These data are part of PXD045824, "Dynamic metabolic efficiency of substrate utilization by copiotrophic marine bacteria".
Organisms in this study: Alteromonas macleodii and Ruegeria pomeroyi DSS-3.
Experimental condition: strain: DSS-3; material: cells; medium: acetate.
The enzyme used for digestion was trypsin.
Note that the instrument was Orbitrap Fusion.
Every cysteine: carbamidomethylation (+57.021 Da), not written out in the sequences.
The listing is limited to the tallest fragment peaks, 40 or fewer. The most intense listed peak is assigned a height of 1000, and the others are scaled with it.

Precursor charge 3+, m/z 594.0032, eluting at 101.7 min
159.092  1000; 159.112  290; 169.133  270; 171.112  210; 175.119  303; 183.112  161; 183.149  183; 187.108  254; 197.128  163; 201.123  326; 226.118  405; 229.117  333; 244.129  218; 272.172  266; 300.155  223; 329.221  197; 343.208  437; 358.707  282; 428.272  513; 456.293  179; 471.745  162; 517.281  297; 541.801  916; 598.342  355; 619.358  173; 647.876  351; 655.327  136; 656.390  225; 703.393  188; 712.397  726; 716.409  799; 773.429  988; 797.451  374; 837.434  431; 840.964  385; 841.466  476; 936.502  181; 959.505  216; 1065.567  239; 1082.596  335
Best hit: VSGIEVLPITDLDRPR, 99%
Explained intensity: 55%; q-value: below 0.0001; From protein: CobN (SPO2863, Q5LPI5); Location: 808-823; Precursor neutral mass: 1778.988 Da
Fragment annotation:
541.801 y9²⁺
712.397 y12²⁺
428.272 y3
841.466 y15²⁺+i
226.118 b3-H2O
840.964 y15²⁺
797.451 y14²⁺
598.342 y10²⁺
647.876 y11²⁺
1082.596 y9
229.117 EV internal
201.123 EV-CO internal
175.119 y1
159.112 a2
272.172 y2
187.108 b2
1065.567 y9-NH3
300.155 GIE internal
244.129 b3
171.112 GI internal
703.393 y12-H2O²⁺
655.327 PITDLD internal